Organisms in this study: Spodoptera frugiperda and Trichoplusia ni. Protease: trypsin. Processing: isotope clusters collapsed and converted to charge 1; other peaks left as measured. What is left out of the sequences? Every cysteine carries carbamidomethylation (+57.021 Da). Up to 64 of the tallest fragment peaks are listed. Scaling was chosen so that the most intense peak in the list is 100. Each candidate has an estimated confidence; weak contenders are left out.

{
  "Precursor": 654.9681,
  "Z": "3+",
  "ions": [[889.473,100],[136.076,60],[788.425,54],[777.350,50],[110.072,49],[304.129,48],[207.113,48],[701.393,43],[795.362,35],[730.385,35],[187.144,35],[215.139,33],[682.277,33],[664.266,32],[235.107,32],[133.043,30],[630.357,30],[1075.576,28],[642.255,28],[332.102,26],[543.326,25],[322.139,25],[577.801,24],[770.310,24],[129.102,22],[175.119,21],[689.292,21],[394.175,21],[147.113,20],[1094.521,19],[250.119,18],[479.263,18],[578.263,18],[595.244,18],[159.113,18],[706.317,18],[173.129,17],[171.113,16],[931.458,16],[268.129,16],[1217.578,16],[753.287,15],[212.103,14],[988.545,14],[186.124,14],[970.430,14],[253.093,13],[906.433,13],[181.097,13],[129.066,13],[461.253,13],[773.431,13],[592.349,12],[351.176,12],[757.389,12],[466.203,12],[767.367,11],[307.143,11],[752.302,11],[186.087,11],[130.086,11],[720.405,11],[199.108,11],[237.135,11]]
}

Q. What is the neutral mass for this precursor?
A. Multiplying (m/z − 1.00728) by 3 gives a neutral mass of 1961.882 Da.

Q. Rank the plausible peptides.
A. NVHDESLPTSIQTM[Oxidation]SCK (very high)

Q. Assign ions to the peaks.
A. imm(H) (110.072), y1-H2O (129.102), y1-NH3 (130.086), imm(C(cam)) (133.043), y1 (147.113), a2 (186.124), y2 (307.143), b3 (351.176), y3 (394.175), b4 (466.203), b5 (595.244), y5 (642.255), b6-H2O (664.266), b6 (682.277), y6-CH4SO (706.317), y6-H2O (752.302), y6-NH3 (753.287), a7 (767.367), y6 (770.310), b7-H2O (777.350), b7 (795.362), y8-CH4SO (906.433), y8 (970.430)

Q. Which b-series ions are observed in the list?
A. b3, b4, b5, b6 and b7.

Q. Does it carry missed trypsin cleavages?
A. No.

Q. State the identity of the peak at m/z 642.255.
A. That's y5 at m/z 642.255, in other words the last 5 residues (TMSCK), charge 1+.

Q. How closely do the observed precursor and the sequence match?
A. The expected m/z is 654.9680, making the error +0.1 ppm.